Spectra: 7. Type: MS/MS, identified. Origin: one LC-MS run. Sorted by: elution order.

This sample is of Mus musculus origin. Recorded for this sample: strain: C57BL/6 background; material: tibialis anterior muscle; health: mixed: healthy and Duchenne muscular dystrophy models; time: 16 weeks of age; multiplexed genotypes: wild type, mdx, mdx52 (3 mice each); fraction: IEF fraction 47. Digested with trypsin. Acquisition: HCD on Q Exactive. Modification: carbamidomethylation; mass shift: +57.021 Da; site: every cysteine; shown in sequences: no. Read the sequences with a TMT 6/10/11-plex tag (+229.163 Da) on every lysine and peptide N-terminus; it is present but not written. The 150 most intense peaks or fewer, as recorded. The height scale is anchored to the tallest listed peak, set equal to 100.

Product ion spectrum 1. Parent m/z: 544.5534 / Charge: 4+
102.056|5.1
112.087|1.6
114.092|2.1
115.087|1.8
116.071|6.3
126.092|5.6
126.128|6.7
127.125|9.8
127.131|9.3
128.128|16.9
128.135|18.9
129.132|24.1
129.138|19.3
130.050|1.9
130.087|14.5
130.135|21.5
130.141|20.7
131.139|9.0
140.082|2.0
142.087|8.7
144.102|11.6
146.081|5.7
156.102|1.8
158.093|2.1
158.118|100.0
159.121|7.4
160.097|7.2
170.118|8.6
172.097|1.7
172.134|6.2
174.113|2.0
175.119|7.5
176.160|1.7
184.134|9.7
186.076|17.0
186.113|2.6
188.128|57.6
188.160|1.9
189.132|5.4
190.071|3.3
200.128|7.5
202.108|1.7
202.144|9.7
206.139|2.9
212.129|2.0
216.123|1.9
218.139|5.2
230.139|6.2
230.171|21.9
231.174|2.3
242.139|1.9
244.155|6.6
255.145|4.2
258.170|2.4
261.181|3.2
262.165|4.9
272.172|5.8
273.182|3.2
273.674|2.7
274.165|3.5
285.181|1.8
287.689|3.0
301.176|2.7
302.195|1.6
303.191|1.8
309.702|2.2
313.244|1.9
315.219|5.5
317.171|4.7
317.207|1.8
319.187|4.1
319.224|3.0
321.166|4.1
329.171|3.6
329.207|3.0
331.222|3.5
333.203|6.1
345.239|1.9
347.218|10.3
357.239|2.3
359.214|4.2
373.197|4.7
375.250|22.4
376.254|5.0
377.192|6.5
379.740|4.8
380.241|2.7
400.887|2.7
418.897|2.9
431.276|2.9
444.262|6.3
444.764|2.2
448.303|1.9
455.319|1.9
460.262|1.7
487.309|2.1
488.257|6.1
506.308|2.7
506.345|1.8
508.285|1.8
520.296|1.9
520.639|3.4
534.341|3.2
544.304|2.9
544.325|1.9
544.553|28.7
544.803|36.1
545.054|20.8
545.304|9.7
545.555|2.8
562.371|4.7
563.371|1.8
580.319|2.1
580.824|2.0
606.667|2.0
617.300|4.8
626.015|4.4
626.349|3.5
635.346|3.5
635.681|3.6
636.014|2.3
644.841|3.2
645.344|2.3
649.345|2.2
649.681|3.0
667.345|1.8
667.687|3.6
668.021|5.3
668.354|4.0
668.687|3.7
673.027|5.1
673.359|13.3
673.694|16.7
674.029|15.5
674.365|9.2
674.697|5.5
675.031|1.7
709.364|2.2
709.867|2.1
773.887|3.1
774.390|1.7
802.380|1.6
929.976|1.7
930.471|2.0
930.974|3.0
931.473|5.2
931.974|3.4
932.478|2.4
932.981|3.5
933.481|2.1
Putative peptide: EEEGQKEEEKPR
Probability: 90%
Modifications: only the fixed ones
Fragment matches: 102.056 E immonium, 112.087 R-NH3 immonium, 126.128 reporter ion, 127.125 reporter ion, 127.131 reporter ion, 128.128 reporter ion, 128.135 reporter ion, 129.132 reporter ion, 129.138 reporter ion, 130.135 reporter ion, 130.141 reporter ion, 131.139 reporter ion, 158.093 y1-NH3, 175.119 y1, 230.171 intact tag, 231.174 intact tag iso1, 255.145 y2-NH3, 272.172 y2, 315.219 y3++, 331.222 a1, 359.214 b1, 379.740 y4++, 380.241 y4++ iso1, 444.262 y5++, 444.764 y5++ iso1, 460.262 a2, 488.257 b2, 544.553 precursor++++, 544.803 precursor++++ iso1, 545.054 precursor++++ iso2, 545.304 precursor++++ iso3, 580.319 b6++, 580.824 b6++ iso1, 617.300 b3, 635.346 b10+++, 635.681 b10+++ iso1, 636.014 b10+++ iso2, 644.841 b7++, 645.344 b7++ iso1, 709.364 b8++, 709.867 b8++ iso1, 773.887 b9++, 774.390 b9++ iso1, 802.380 b5

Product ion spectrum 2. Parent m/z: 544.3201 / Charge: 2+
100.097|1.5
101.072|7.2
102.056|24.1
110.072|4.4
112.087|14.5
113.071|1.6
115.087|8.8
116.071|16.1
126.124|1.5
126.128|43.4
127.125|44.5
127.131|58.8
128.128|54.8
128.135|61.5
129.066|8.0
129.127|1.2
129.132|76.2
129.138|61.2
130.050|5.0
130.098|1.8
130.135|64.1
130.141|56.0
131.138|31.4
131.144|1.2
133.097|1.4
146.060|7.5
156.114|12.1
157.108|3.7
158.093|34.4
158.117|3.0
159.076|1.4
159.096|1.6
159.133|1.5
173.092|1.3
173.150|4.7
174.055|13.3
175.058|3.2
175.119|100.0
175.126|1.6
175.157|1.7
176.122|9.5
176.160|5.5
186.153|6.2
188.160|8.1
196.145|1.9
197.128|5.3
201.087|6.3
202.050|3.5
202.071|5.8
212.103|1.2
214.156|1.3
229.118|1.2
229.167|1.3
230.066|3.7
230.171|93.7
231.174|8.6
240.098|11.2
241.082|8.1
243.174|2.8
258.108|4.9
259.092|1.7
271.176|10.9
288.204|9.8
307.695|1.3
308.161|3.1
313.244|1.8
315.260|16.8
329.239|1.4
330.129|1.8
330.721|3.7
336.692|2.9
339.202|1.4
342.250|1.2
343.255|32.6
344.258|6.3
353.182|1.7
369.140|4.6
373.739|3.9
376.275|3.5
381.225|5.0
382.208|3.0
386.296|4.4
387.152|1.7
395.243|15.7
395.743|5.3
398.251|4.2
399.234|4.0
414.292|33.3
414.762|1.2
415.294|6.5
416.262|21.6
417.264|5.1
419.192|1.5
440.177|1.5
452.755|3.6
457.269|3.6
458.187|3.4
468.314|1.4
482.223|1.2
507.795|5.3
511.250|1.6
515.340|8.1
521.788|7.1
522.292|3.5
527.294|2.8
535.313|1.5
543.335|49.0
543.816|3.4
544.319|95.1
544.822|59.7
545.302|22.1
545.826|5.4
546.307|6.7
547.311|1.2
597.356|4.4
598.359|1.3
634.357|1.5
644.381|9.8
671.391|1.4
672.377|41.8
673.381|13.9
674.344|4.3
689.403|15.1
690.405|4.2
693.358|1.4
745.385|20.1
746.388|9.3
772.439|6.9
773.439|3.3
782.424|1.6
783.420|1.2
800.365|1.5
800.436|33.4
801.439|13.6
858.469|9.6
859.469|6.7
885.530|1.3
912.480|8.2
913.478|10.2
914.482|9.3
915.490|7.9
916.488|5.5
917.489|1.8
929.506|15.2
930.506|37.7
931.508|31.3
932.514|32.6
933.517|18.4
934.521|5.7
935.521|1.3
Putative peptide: LAEEQLR
Probability: 85%
Modifications: only the fixed ones
Fragment matches: 101.072 Q immonium, 102.056 E immonium, 112.087 R-NH3 immonium, 126.124 reporter ion, 126.128 reporter ion, 127.125 reporter ion, 127.131 reporter ion, 128.128 reporter ion, 128.135 reporter ion, 129.127 reporter ion, 129.132 reporter ion, 129.138 reporter ion, 130.135 reporter ion, 130.141 reporter ion, 131.138 reporter ion, 131.144 reporter ion, 157.108 y1-H2O, 158.093 y1-NH3, 159.096 y1-NH3 iso1, 173.092 internal AE-CO, 175.119 y1, 176.122 y1 iso1, 201.087 internal AE, 230.171 intact tag, 231.174 intact tag iso1, 240.098 internal EQ-H2O, 241.082 internal EE-H2O, 258.108 internal EQ, 259.092 internal EE, 271.176 y2-NH3, 288.204 y2, 315.260 a1, 330.129 internal AEE, 343.255 b1, 344.258 b1 iso1, 369.140 internal EEQ-H2O, 386.296 a2, 387.152 internal EEQ, 398.251 y3-H2O, 399.234 y3-NH3, 414.292 b2, 415.294 b2 iso1, 416.262 y3, 417.264 y3 iso1, 458.187 internal AEEQ, 515.340 a3, 527.294 y4-H2O, 535.313 precursor-H2O++, 544.319 precursor++, 544.822 precursor++ iso1, 644.381 a4, 672.377 b4, 673.381 b4 iso1, 674.344 y5, 745.385 y6, 746.388 y6 iso1, 772.439 a5, 773.439 a5 iso1, 782.424 b5-H2O, 800.436 b5, 801.439 b5 iso1

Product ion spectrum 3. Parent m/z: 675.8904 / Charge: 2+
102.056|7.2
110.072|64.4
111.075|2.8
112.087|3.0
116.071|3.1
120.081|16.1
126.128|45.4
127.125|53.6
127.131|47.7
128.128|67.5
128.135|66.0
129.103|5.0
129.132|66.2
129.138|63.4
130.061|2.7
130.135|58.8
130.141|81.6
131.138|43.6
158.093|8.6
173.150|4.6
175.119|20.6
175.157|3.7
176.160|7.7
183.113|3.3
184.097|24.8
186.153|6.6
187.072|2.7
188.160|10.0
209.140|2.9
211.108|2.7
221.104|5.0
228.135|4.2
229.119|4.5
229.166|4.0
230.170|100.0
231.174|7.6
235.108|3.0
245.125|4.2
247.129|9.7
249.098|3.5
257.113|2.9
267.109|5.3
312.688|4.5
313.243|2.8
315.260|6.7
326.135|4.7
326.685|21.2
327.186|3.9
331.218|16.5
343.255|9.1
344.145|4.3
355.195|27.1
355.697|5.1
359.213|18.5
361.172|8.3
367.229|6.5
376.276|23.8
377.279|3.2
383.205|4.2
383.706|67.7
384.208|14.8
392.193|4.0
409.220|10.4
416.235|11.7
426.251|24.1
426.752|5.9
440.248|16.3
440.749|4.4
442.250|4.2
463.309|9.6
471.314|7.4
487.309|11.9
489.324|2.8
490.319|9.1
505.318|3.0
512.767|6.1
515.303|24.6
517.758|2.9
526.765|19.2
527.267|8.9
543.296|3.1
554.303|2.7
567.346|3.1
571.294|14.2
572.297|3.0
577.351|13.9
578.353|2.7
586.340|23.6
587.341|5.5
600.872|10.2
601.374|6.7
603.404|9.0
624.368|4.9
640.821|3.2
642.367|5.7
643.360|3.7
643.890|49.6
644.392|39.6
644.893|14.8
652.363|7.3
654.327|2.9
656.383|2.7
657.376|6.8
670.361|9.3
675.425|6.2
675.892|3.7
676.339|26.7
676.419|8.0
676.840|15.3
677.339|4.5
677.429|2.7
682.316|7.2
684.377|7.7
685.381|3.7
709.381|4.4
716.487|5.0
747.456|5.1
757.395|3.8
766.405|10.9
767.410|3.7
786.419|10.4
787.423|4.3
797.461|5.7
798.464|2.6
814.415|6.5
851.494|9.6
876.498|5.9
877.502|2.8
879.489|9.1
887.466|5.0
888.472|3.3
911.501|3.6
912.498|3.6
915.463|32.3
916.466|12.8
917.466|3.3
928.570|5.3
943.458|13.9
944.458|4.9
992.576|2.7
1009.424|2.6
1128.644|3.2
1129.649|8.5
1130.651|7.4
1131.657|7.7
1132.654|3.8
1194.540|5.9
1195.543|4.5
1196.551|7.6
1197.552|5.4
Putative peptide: EM(ox)EILNK
Probability: 90%
Modifications: oxidation on M2
Fragment matches: 102.056 E immonium, 126.128 reporter ion, 127.125 reporter ion, 127.131 reporter ion, 128.128 reporter ion, 128.135 reporter ion, 129.132 reporter ion, 129.138 reporter ion, 130.135 reporter ion, 130.141 reporter ion, 131.138 reporter ion, 230.170 intact tag, 231.174 intact tag iso1, 331.218 a1, 359.213 b1, 376.276 y1, 377.279 y1 iso1, 442.250 b2-CH4SO, 490.319 y2, 571.294 b3-CH4SO, 572.297 b3-CH4SO iso1, 603.404 y3, 643.890 precursor-CH4SO++, 644.392 precursor-CH4SO++ iso1, 644.893 precursor-CH4SO++ iso2, 675.892 precursor++, 684.377 b4-CH4SO, 685.381 b4-CH4SO iso1, 716.487 y4, 797.461 b5-CH4SO, 798.464 b5-CH4SO iso1, 911.501 b6-CH4SO, 912.498 b6-CH4SO iso1, 928.570 y6-CH4SO

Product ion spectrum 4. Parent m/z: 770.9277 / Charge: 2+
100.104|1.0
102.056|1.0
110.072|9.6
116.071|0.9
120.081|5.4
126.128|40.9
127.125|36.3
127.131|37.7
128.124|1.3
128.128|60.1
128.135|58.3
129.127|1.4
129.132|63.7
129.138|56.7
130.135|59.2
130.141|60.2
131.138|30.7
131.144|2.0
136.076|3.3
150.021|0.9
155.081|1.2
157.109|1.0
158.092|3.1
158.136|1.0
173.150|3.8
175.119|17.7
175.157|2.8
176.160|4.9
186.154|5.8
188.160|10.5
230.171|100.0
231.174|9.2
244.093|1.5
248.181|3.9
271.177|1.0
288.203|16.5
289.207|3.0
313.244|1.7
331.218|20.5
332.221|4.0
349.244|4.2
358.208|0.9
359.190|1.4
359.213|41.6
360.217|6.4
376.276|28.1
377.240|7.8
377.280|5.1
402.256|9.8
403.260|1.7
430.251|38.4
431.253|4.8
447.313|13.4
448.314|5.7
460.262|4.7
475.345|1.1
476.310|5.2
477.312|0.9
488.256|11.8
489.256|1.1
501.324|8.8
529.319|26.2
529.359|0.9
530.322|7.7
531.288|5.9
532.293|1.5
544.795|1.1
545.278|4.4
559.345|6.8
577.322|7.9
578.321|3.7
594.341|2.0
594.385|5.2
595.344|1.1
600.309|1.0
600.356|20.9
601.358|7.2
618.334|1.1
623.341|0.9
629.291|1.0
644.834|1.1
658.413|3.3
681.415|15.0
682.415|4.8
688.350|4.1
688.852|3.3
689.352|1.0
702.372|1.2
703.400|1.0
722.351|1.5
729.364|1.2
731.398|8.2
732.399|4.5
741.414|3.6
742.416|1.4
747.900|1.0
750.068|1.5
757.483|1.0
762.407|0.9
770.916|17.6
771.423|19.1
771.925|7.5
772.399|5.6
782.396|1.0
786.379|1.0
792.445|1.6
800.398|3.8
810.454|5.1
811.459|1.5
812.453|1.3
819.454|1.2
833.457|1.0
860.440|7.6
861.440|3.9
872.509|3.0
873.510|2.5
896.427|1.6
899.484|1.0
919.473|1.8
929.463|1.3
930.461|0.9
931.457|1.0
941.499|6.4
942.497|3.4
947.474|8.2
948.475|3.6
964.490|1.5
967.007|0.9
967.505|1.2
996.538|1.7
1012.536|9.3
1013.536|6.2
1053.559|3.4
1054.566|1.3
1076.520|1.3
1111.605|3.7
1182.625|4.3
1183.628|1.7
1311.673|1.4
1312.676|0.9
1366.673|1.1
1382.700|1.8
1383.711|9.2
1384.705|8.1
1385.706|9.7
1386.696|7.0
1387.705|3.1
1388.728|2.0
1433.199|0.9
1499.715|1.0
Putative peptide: EAVAMESFAK
Probability: 99%
Modifications: only the fixed ones
Fragment matches: 102.056 E immonium, 120.081 F immonium, 126.128 reporter ion, 127.125 reporter ion, 127.131 reporter ion, 128.124 reporter ion, 128.128 reporter ion, 128.135 reporter ion, 129.127 reporter ion, 129.132 reporter ion, 129.138 reporter ion, 130.135 reporter ion, 130.141 reporter ion, 131.138 reporter ion, 131.144 reporter ion, 230.171 intact tag, 231.174 intact tag iso1, 331.218 a1, 332.221 a1 iso1, 359.213 b1, 360.217 b1 iso1, 376.276 y1, 377.280 y1 iso1, 402.256 a2, 403.260 a2 iso1, 430.251 b2, 431.253 b2 iso1, 447.313 y2, 448.314 y2 iso1, 501.324 a3, 529.319 b3, 530.322 b3 iso1, 594.385 y3, 600.356 b4, 601.358 b4 iso1, 681.415 y4, 682.415 y4 iso1, 703.400 a5, 731.398 b5, 732.399 b5 iso1, 762.407 precursor-NH3++, 792.445 y5-H2O, 810.454 y5, 811.459 y5 iso1, 860.440 b6, 861.440 b6 iso1, 919.473 a7, 929.463 b7-H2O, 930.461 b7-H2O iso1, 931.457 b7-H2O iso2, 941.499 y6, 942.497 y6 iso1, 947.474 b7, 948.475 b7 iso1, 1012.536 y7, 1013.536 y7 iso1, 1076.520 b8-H2O, 1111.605 y8

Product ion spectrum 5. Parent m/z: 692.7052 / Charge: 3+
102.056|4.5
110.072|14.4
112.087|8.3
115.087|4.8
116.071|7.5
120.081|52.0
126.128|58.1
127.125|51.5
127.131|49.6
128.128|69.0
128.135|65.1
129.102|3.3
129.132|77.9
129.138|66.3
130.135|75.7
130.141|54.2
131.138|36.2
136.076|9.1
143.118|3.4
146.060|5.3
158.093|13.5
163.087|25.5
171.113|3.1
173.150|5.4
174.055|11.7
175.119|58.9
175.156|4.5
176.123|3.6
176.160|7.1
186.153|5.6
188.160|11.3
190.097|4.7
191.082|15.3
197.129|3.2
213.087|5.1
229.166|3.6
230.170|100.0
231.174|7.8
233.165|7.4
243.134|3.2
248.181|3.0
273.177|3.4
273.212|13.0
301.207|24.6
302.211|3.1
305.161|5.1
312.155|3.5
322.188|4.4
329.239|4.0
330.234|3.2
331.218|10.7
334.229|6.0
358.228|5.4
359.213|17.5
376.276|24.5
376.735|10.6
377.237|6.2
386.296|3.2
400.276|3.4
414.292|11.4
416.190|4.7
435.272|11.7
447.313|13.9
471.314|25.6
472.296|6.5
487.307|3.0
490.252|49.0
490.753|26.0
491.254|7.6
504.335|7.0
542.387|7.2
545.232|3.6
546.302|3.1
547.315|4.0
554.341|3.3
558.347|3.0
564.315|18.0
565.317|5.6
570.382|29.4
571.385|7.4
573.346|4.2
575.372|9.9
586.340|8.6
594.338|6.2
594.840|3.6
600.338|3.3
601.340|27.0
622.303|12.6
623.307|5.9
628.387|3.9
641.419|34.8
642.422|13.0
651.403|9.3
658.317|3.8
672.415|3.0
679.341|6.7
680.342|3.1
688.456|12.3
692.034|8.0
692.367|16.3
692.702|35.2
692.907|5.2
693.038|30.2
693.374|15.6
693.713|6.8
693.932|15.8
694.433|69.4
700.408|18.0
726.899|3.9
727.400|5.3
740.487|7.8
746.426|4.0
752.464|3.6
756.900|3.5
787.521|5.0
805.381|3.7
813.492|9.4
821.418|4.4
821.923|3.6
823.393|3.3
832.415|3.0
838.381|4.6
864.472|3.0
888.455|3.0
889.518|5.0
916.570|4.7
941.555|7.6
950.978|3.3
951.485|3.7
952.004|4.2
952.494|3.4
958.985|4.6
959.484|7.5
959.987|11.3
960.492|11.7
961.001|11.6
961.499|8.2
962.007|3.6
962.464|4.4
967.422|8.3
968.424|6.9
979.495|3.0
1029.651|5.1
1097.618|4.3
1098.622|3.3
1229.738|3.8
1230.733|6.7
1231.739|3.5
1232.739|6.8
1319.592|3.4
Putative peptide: ALGVAVGGGADGSRDELFR
Probability: 99%
Modifications: only the fixed ones
Fragment matches: 102.056 E immonium, 112.087 R-NH3 immonium, 120.081 F immonium, 126.128 reporter ion, 127.125 reporter ion, 127.131 reporter ion, 128.128 reporter ion, 128.135 reporter ion, 129.132 reporter ion, 129.138 reporter ion, 130.135 reporter ion, 130.141 reporter ion, 131.138 reporter ion, 158.093 y1-NH3, 175.119 y1, 176.123 y1 iso1, 230.170 intact tag, 231.174 intact tag iso1, 273.212 a1, 301.207 b1, 302.211 b1 iso1, 305.161 y2-NH3, 322.188 y2, 386.296 a2, 414.292 b2, 416.190 internal DGSR, 435.272 y3, 471.314 b3, 490.252 y8++, 490.753 y8++ iso1, 491.254 y8++ iso2, 542.387 a4, 546.302 y4-H2O, 564.315 y4, 565.317 y4 iso1, 570.382 b4, 571.385 b4 iso1, 641.419 b5, 642.422 b5 iso1, 679.341 y5, 680.342 y5 iso1, 692.702 precursor+++, 693.038 precursor+++ iso1, 693.374 precursor+++ iso2, 693.713 precursor+++ iso3, 740.487 b6, 756.900 b15++, 821.418 b16++, 821.923 b16++ iso1, 888.455 y18++, 962.464 y8-NH3, 979.495 y8, 1097.618 b11, 1098.622 b11 iso1, 1319.592 y13-NH3

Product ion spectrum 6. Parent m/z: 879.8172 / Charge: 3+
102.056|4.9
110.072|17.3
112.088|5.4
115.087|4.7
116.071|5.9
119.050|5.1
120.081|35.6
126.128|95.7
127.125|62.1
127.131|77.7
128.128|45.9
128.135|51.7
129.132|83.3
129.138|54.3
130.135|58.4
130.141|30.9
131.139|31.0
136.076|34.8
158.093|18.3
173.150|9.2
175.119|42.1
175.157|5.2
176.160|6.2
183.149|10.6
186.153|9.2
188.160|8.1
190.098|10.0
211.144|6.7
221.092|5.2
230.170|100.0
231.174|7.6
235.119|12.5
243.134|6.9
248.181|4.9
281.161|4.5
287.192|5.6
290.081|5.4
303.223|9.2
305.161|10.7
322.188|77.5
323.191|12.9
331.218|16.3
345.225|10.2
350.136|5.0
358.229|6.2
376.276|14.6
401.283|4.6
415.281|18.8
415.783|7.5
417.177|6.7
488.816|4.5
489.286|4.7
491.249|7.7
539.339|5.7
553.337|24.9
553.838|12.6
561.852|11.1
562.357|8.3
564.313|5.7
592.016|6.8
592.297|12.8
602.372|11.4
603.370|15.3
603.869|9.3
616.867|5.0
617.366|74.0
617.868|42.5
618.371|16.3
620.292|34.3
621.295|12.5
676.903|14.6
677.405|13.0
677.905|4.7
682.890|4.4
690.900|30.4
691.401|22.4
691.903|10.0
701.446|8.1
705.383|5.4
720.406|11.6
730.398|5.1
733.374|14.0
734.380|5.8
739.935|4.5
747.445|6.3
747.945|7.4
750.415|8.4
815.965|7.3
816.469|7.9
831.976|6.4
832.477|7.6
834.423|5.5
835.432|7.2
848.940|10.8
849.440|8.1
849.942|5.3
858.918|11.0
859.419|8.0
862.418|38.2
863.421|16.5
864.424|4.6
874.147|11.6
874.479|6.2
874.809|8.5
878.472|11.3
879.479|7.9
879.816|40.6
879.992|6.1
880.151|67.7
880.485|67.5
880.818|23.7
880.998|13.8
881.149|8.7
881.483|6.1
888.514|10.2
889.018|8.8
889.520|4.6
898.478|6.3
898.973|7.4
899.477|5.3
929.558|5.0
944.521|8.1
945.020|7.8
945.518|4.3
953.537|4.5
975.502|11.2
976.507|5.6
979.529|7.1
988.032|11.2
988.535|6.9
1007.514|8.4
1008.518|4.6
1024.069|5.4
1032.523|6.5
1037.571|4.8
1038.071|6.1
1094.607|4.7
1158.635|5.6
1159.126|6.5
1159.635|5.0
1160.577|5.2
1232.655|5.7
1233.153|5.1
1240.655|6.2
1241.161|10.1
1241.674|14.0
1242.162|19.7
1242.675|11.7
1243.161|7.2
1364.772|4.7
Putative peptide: TCEIEIGQLKEQSVLEFR
Probability: 99%
Modifications: only the fixed ones
Fragment matches: 102.056 E immonium, 112.088 R-NH3 immonium, 120.081 F immonium, 126.128 reporter ion, 127.125 reporter ion, 127.131 reporter ion, 128.128 reporter ion, 128.135 reporter ion, 129.132 reporter ion, 129.138 reporter ion, 130.135 reporter ion, 130.141 reporter ion, 131.139 reporter ion, 158.093 y1-NH3, 175.119 y1, 230.170 intact tag, 231.174 intact tag iso1, 303.223 a1, 305.161 y2-NH3, 322.188 y2, 323.191 y2 iso1, 331.218 b1, 491.249 b2, 564.313 y4, 592.297 a3, 620.292 b3, 621.295 b3 iso1, 682.890 y9++, 705.383 a4, 733.374 b4, 734.380 b4 iso1, 750.415 y6, 815.965 b10++, 816.469 b10++ iso1, 831.976 y12++, 832.477 y12++ iso1, 834.423 a5, 862.418 b5, 863.421 b5 iso1, 864.424 b5 iso2, 874.147 precursor-NH3+++, 874.479 precursor-NH3+++ iso1, 874.809 precursor-NH3+++ iso2, 879.816 precursor+++, 880.151 precursor+++ iso1, 880.485 precursor+++ iso2, 880.818 precursor+++ iso3, 888.514 y13++, 889.018 y13++ iso1, 889.520 y13++ iso2, 944.521 b12++, 945.020 b12++ iso1, 945.518 b12++ iso2, 975.502 b6, 976.507 b6 iso1, 988.032 b13++, 988.535 b13++ iso1, 1007.514 y8, 1008.518 y8 iso1, 1032.523 b7, 1037.571 b14++, 1038.071 b14++ iso1, 1158.635 b16++, 1159.126 b16++ iso1, 1159.635 b16++ iso2, 1160.577 b8, 1364.772 y9

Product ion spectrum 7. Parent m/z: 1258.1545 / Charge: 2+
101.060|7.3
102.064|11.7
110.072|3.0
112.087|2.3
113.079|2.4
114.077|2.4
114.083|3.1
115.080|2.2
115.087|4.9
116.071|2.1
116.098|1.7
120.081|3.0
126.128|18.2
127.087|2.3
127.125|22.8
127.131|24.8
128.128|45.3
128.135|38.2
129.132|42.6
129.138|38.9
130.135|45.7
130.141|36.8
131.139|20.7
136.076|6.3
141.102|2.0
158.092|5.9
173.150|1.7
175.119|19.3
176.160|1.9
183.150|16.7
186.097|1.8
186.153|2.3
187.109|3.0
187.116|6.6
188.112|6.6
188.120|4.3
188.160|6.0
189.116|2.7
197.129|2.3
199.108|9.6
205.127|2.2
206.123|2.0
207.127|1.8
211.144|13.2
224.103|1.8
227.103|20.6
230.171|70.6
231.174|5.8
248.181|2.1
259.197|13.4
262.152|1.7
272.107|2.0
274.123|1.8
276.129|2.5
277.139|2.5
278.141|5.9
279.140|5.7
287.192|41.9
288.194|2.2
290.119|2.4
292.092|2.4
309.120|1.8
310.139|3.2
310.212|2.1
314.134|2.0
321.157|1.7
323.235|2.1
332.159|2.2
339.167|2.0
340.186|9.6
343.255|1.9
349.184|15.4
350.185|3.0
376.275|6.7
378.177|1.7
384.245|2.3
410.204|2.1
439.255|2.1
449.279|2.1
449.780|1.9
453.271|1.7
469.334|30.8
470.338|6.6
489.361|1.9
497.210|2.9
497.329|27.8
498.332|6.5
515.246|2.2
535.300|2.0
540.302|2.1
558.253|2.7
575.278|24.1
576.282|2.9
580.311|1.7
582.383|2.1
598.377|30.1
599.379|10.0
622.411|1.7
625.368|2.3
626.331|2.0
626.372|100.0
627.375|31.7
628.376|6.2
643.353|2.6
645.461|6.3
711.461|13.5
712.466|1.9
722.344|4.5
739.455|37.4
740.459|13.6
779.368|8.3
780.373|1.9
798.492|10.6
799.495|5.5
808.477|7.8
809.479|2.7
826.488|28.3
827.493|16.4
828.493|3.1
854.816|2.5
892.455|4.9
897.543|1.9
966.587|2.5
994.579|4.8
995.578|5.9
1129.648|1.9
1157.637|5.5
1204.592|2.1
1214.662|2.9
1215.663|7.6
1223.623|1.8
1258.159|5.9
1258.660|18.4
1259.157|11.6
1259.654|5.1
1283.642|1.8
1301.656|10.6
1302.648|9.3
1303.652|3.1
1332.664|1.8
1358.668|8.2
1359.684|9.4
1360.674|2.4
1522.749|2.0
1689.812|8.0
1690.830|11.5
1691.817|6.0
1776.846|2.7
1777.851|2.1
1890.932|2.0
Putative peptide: GPLELSPAYGPPGSALGFPESSR
Probability: 99%
Modifications: only the fixed ones
Fragment matches: 112.087 R-NH3 immonium, 120.081 F immonium, 126.128 reporter ion, 127.125 reporter ion, 127.131 reporter ion, 128.128 reporter ion, 128.135 reporter ion, 129.132 reporter ion, 129.138 reporter ion, 130.135 reporter ion, 130.141 reporter ion, 131.139 reporter ion, 136.076 Y immonium, 158.092 y1-NH3, 175.119 y1, 183.150 internal PL-CO, 199.108 internal PE-CO, 211.144 internal PL, 227.103 internal PE, 230.171 intact tag, 231.174 intact tag iso1, 259.197 a1, 262.152 y2, 287.192 b1, 288.194 b1 iso1, 314.134 internal PES, 332.159 y3-NH3, 339.167 internal PPGS, 340.186 internal PLE, 349.184 y3, 350.185 y3 iso1, 384.245 b2, 410.204 internal PPGSA, 453.271 internal PLEL, 469.334 a3, 470.338 a3 iso1, 497.329 b3, 498.332 b3 iso1, 540.302 internal PLELS, 558.253 y5-NH3, 575.278 y5, 576.282 y5 iso1, 598.377 a4, 599.379 a4 iso1, 626.372 b4, 627.375 b4 iso1, 628.376 b4 iso2, 711.461 a5, 712.466 a5 iso1, 722.344 y6, 739.455 b5, 740.459 b5 iso1, 779.368 y7, 780.373 y7 iso1, 798.492 a6, 799.495 a6 iso1, 808.477 b6-H2O, 809.479 b6-H2O iso1, 826.488 b6, 827.493 b6 iso1, 828.493 b6 iso2, 892.455 y8, 966.587 a8, 994.579 b8, 995.578 b8 iso1, 1129.648 a9, 1157.637 b9, 1204.592 y12, 1214.662 b10, 1258.159 precursor++, 1283.642 y13-H2O, 1301.656 y13, 1302.648 y13 iso1, 1303.652 y13 iso2, 1358.668 y14, 1689.812 y17, 1776.846 y18, 1777.851 y18 iso1